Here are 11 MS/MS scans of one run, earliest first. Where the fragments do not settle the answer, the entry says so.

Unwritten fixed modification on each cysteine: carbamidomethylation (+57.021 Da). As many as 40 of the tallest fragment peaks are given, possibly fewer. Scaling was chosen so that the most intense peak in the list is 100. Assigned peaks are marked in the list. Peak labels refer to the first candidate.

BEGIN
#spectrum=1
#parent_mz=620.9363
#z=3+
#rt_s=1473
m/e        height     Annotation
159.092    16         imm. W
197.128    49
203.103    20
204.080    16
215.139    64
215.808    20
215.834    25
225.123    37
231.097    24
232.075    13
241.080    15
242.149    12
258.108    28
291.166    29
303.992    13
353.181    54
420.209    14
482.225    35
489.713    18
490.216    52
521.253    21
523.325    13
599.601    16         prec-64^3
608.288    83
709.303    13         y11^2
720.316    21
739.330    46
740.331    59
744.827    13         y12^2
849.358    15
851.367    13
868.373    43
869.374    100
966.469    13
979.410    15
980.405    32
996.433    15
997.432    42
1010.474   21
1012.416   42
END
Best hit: GEWAHSRQEEEEM(+15.99)AR
Certainty: toss-up
Likely also present: ELQEMSTEGSK (2+), giving 291.166: y3, 420.209: y4, 521.253: y5, 608.288: y6, 739.330: y7, 868.373: y8, 996.433: y9

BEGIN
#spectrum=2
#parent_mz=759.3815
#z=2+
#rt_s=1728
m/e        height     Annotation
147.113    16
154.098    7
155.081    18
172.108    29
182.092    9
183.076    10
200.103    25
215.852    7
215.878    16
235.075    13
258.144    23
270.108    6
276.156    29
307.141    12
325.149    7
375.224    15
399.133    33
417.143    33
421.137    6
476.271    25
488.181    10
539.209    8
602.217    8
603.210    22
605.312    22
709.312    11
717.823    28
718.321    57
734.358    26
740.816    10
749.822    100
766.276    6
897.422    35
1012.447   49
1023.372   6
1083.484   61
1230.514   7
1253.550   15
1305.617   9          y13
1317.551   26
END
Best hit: VIGGSTGEVAQDTQR
Certainty: toss-up
Likely also present: QASM(+15.99)ADYEETVEK (2+), giving 147.113: y1, 200.103: b2, 276.156: y2, 375.224: y3, 476.271: y4, 605.312: y5, 734.358: y6, 897.422: y7, 1012.447: y8, 1083.484: y9, 1230.514: y10, 1317.551: y11

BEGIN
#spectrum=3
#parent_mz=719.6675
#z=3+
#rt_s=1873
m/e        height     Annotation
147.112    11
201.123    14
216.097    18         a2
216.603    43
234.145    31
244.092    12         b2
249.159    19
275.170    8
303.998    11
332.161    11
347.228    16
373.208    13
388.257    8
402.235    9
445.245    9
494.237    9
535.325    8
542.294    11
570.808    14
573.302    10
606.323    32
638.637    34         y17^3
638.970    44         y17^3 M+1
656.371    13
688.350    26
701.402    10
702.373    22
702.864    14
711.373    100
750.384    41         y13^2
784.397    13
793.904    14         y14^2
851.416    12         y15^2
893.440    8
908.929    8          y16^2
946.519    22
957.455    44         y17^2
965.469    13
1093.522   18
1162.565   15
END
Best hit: NEPDDSPEPAERPEPPQPR
Certainty: very likely

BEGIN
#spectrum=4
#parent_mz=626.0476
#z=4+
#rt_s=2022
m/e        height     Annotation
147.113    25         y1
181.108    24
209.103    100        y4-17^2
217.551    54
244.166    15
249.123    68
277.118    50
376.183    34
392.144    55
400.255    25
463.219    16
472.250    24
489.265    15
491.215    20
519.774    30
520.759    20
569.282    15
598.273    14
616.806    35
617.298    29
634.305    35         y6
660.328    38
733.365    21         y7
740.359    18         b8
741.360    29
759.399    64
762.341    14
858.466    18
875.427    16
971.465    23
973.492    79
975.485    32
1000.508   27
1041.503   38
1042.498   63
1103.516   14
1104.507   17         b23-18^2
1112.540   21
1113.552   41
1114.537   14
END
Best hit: KGDAPAAEAEANEKDEAAVAEGTEK
Certainty: toss-up

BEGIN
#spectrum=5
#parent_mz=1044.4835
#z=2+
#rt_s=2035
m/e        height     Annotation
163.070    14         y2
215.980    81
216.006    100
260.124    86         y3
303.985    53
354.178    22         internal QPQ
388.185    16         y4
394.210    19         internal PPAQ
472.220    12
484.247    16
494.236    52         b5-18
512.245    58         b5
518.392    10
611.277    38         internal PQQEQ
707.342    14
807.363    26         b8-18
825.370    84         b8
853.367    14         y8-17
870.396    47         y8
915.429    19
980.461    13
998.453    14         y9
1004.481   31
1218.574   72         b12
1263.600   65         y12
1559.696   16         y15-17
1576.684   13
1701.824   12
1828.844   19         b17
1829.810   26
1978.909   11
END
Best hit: SSHSLPSEPPAQPQQEQPSG
Certainty: very likely

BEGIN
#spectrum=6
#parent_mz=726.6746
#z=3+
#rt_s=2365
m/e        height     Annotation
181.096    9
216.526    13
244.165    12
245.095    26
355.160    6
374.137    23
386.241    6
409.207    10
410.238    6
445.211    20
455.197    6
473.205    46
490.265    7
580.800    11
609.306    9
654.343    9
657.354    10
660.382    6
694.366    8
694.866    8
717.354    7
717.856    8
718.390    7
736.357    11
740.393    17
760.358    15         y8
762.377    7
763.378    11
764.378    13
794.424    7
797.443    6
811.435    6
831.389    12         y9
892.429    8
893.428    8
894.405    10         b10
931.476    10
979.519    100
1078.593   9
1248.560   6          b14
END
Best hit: GPGAAGEQPEPGEAVAGGAAEEAR
Certainty: toss-up
Likely also present: M(+15.99)PEVPAAPAADAAPK (2+), giving 244.165: y2, 245.095: b2, 374.137: b3, 386.241: y4, 473.205: b4, 740.393: y8, 811.435: y9, 979.519: y11, 1078.593: y12

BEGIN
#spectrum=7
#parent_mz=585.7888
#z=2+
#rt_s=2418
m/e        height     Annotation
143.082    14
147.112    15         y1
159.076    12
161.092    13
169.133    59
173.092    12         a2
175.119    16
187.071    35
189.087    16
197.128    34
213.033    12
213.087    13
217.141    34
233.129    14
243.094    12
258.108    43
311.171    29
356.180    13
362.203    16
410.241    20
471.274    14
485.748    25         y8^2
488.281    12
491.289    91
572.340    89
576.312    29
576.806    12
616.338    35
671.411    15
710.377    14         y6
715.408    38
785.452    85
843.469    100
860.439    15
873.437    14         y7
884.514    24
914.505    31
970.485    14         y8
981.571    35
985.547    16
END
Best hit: AEPYIASEYK
Certainty: very likely
Likely also present: GEAAGAVQELAR (2+), giving 175.119: y1, 187.071: b2, 258.108: b3, 488.281: y4, 616.338: y5, 715.408: y6, 843.469: y8, 914.505: y9, 985.547: y10

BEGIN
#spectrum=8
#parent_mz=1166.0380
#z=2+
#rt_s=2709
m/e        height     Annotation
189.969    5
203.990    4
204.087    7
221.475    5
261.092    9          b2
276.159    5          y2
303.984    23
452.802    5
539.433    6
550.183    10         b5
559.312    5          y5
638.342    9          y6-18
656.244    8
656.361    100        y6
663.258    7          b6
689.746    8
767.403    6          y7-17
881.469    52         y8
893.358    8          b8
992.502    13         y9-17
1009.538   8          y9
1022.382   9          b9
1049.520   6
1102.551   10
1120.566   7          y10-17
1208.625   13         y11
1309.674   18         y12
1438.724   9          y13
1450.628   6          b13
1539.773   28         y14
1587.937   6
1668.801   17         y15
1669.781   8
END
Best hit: MESSDIETETAQQPQPPSVEK
Certainty: near certain

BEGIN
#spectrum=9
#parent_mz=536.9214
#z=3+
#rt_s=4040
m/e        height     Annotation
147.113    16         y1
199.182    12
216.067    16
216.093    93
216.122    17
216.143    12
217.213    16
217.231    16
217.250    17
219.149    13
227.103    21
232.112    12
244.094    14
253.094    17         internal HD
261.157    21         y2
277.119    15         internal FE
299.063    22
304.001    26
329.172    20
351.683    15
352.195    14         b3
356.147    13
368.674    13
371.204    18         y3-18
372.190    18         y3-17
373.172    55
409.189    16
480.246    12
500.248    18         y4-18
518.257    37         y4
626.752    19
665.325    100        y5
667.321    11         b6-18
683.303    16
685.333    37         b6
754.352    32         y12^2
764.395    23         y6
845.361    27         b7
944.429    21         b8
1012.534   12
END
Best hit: TLHDAFCVFEQNK
Certainty: near certain

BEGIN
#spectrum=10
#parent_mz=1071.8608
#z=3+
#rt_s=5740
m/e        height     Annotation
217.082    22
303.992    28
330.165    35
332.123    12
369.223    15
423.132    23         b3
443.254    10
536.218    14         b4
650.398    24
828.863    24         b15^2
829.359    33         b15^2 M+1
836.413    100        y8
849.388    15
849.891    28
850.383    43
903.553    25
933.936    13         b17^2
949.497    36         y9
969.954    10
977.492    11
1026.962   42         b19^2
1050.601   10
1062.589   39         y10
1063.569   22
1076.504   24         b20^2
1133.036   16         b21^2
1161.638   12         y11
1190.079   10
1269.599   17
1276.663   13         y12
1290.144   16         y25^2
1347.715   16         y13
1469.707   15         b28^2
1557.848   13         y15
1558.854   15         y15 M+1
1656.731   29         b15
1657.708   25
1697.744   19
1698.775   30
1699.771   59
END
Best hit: DCFIVYQGHHGDVGAPIADVILPGAAYTEK
Certainty: very likely

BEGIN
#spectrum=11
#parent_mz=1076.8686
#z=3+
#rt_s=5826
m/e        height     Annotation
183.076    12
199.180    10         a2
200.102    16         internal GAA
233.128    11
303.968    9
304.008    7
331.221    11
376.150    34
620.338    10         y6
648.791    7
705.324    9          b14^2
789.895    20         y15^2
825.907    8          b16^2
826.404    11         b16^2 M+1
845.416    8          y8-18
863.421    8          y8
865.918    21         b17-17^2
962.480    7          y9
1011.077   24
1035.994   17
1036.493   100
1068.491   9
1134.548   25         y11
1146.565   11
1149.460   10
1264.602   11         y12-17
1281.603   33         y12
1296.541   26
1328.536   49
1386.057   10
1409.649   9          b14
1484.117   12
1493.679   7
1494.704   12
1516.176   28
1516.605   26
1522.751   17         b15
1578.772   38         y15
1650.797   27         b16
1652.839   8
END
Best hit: LLCGGGAAADRGYFIQPTVFGDVQDGMTIAK
Certainty: very likely

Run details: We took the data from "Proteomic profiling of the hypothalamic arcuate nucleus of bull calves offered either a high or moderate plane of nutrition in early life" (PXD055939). The sample analysed here came from Bos taurus. Tissue homogenised with beads, protein extracted and digested with the PreOmics iST kit; peptides in 3% acetonitrile/0.1% formic acid analysed by label-free nanoLC-MS/MS on an M-Class UPLC coupled to a Q Exactive HF-X; MaxQuant/Andromeda search. Recorded for this sample: material: hypothalamic arcuate nucleus. Digestion enzyme: trypsin. Fragment ions were generated by HCD.